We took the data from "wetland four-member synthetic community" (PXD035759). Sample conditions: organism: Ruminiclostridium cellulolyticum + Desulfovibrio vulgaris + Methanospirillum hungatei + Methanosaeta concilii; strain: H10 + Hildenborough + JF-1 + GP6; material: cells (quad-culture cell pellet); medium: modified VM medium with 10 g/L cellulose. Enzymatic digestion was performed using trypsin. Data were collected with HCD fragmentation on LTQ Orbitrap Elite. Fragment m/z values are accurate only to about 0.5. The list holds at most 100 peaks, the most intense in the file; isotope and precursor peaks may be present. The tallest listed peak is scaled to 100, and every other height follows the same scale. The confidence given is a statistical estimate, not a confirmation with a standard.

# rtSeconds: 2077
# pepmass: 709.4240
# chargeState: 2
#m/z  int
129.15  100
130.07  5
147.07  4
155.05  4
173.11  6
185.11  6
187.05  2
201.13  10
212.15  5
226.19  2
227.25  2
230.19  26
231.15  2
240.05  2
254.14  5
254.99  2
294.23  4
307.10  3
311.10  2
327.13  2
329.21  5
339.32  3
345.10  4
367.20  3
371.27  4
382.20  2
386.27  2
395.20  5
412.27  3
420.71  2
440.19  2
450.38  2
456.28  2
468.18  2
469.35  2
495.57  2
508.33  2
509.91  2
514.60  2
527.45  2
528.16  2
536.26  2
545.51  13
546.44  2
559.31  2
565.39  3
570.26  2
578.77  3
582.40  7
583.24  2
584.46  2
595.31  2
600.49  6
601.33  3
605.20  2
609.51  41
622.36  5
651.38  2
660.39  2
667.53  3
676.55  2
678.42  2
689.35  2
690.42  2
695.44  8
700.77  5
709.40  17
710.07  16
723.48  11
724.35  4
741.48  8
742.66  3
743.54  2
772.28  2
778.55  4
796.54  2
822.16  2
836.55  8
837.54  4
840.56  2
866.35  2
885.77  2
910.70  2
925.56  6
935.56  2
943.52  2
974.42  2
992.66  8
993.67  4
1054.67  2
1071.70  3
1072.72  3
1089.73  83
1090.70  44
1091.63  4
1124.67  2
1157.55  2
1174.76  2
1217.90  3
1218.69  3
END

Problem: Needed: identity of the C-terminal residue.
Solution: Lysine (K)

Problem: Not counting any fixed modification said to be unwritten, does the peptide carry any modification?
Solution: No modifications to list.

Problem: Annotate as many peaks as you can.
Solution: [(129.15, "y1-H2O"), (1089.73, "y10"), (1090.70, "y10 13C"), (609.51, "y11^2"), (545.51, "y10^2"), (723.48, "y6"), (201.13, "b2"), (836.55, "y7"), (695.44, "b7"), (992.66, "y9"), (582.40, "b6"), (173.11, "a2"), (395.20, "y3"), (622.36, "y5"), (329.21, "b3"), (724.35, "y6 13C"), (294.23, "y2"), (778.55, "b8-H2O"), (147.07, "y1"), (993.67, "y9 13C"), (837.54, "y7 13C"), (565.39, "b6-NH3"), (1072.72, "y10-NH3"), (1071.70, "y10-H2O"), (508.33, "y4"), (910.70, "b9"), (678.42, "b7-NH3"), (935.56, "y8"), (583.24, "b6 13C")]

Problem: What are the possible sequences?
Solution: VTKPGVITNITFK
Estimated confidence: high, 99%

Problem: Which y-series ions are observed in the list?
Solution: y1, y2, y3, y4, y5, y6, y7, y8, y9, y10 and y11.